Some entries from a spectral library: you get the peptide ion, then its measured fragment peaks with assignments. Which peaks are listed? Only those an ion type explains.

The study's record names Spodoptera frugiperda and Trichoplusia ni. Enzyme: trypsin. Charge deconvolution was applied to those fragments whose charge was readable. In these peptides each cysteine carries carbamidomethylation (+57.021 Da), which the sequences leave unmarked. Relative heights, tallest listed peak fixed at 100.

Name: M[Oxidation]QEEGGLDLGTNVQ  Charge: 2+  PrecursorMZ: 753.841
130.050	33	y1-NH3+
147.077	80	y1+
159.076	5	internal-GT
186.124	13	internal-NV-CO
212.102	4	b2-CH4SO+
214.118	7	internal-NV
216.099	10	internal-TN
229.118	7	y2-NH3+
246.145	39	y2+
255.109	9	internal-GTN-H2O
258.089	8	b2-H2O+
259.072	8	b2-NH3+
273.120	16	internal-GTN
276.101	34	b2+
286.141	5	internal-GLD
315.166	5	internal-TNV
341.145	5	b3-CH4SO+
343.159	8	y3-NH3+
360.187	8	y3+
372.189	19	internal-GTNV
405.143	30	b3+
501.231	10	y5-NH3+
518.251	5	y5+
534.189	21	b4+
591.211	7	b5+
630.221	5	b6-H2O+
648.230	14	b6+
697.313	5	b7-CH4SO+
733.323	7	a7+
761.312	15	b7+
812.339	7	b8-CH4SO+
858.326	15	b8-H2O+
876.342	100	b8+
925.423	5	b9-CH4SO+
956.461	5	y10-NH3+
971.412	10	b9-H2O+
989.425	21	b9+
1028.430	4	b10-H2O+
1046.448	21	b10+
1129.484	12	b11-H2O+
1243.537	3	b12-H2O+
1261.545	3	b12+
ID confidence: 0.99